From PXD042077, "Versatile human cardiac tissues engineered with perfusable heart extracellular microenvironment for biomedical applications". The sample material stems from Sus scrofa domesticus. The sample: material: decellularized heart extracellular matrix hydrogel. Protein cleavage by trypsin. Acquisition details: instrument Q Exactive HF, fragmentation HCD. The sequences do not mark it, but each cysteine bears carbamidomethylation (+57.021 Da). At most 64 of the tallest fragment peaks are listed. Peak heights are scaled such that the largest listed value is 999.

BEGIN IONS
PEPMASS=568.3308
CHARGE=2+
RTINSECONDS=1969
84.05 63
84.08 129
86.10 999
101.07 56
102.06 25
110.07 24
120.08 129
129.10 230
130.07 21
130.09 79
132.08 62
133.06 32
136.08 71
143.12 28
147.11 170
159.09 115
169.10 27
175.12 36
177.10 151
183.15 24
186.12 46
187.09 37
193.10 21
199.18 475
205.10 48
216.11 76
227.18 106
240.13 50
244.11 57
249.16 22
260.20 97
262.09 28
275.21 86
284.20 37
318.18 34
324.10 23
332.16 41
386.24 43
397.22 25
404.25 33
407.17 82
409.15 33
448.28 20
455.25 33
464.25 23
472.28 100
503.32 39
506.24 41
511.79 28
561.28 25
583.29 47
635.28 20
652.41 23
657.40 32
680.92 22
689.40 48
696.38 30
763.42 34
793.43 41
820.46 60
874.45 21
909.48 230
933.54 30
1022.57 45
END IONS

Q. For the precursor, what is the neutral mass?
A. Using (m/z − 1.00728) × 2, the mass is 1134.647 Da.

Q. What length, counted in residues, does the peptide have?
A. It contains 9 residues.

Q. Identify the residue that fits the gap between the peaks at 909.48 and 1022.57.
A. For a gap of 113.09, the match is leucine or isoleucine (L/I), with residue mass 113.08.

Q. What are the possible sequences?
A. {"IIGYWVEKK": 0.99}

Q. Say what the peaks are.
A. 84.05 = imm(E-H2O), 84.08 = imm(K-NH3), 86.10 = imm(L/I), 102.06 = imm(E), 129.10 = y(1)-H2O+, 130.09 = y(1)-NH3+, 136.08 = imm(Y), 147.11 = y(1)+, 159.09 = imm(W), 199.18 = a(2)+, 227.18 = b(2)+, 275.21 = y(2)+, 284.20 = b(3)+, 386.24 = y(3)-H2O+, 404.25 = y(3)+, 407.17 = int(GYW), 455.25 = y(7)++, 503.32 = y(4)+, 506.24 = int(GYWV), 511.79 = y(8)++, 689.40 = y(5)+, 909.48 = y(7)+, 1022.57 = y(8)+

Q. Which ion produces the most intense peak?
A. m/z 86.10 = imm(L/I); the immonium ion of leucine or isoleucine.

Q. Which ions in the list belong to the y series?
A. y1, y2, y3, y4, y5, y7 and y8.

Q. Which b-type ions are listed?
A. b2 and b3.